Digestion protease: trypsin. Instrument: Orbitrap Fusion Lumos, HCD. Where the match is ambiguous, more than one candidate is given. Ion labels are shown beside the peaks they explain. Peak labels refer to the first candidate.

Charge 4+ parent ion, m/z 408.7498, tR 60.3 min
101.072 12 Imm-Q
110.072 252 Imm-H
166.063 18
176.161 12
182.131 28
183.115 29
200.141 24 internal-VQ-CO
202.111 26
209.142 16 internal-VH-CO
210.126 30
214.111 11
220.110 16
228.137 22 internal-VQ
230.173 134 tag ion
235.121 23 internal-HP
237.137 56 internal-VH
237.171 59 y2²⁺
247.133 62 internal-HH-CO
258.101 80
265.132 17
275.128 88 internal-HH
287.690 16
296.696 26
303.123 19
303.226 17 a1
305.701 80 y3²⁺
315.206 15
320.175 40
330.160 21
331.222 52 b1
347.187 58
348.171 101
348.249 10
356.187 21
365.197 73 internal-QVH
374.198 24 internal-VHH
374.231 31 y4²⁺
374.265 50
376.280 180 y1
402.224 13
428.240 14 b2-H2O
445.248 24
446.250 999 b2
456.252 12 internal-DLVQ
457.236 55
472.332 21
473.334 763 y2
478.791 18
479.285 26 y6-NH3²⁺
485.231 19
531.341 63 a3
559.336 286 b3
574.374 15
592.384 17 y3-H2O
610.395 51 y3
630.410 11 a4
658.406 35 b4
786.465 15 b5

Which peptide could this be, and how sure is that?
[+229.1629]-TDLVQVHHPK[+229.1629], 0.99

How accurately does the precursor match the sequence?
The calculated m/z comes out at 408.7463, for an error of +8.6 ppm.